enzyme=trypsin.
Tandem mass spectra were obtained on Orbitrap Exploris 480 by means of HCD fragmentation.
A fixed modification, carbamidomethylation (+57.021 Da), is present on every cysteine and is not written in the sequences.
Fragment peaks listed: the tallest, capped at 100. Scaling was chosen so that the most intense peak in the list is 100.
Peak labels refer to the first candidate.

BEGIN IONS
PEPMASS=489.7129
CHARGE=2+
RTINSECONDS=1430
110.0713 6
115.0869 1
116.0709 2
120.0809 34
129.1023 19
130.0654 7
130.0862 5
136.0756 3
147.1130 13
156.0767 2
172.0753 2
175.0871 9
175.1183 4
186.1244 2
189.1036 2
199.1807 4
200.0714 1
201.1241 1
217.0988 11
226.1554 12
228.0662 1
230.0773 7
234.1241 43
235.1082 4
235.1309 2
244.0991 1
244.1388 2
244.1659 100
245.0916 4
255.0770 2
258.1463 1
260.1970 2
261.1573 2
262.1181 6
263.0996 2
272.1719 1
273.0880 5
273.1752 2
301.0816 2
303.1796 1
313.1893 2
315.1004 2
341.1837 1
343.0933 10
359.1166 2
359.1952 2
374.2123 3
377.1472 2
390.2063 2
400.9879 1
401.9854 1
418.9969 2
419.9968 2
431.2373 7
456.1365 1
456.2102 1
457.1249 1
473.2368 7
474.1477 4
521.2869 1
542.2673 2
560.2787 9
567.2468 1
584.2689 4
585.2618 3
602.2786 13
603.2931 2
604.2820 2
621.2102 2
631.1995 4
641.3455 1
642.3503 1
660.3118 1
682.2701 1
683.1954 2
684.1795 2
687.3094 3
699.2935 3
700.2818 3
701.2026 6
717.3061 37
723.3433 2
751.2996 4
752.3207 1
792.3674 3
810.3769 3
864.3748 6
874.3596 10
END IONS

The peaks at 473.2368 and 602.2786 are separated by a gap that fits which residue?
The residue mass of glutamate (E) is 129.0426, which matches the gap of 129.0418.

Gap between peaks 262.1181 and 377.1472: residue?
The gap amounts to 115.0291; the matching residue is aspartate (D) at residue mass 115.0269.

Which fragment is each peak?
120.0809 (Imm-F); 129.1023 (y1-H2O); 130.0862 (y1-NH3); 147.1130 (y1); 226.1554 (y2-H2O); 230.0773 (int. ND); 234.1241 (a2); 244.1659 (y2); 245.0916 (b2-NH3); 262.1181 (b2); 341.1837 (y3-H2O); 359.1952 (y3); 377.1472 (b3); 456.2102 (y4-NH3); 473.2368 (y4); 474.1477 (int. DEND); 584.2689 (y5-H2O); 602.2786 (y5); 699.2935 (y6-H2O); 700.2818 (y6-NH3); 717.3061 (y6); 864.3748 (y7)

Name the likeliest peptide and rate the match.
NFDENDPK, very strong, 99%

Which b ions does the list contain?
b2 and b3.

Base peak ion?
Ion y2 is the peak at m/z 244.1659: the last 2 residues (PK), charge 1+.

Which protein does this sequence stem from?
Rab GDP dissociation inhibitor (gdi2, Q7ZVL9), residues 149 to 156; number of other genes with the same peptide: 1.